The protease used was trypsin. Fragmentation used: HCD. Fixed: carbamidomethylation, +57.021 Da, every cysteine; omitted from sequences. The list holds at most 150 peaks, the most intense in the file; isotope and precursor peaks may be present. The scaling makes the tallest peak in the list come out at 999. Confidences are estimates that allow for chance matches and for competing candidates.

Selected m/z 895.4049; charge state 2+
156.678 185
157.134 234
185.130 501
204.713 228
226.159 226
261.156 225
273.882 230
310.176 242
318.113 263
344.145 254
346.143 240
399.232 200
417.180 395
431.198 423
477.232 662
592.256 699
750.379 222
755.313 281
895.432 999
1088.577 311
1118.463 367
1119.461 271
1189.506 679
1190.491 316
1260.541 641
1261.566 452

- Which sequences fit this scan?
  IAMDVAASEFYN[Deamidated]SENK (99%)

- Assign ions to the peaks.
  261.156 -> y2, 477.232 -> y4, 592.256 -> y5, 755.313 -> y6, 1118.463 -> y9, 1189.506 -> y10, 1260.541 -> y11, 185.130 -> b2, 431.198 -> b4, 157.134 -> a2, 318.113 -> AMD internal, 346.143 -> MDV internal, 417.180 -> AMDV internal, 1119.461 -> y9 isotope

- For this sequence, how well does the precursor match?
  Against the calculated m/z of 895.4011, the error is +4.3 ppm.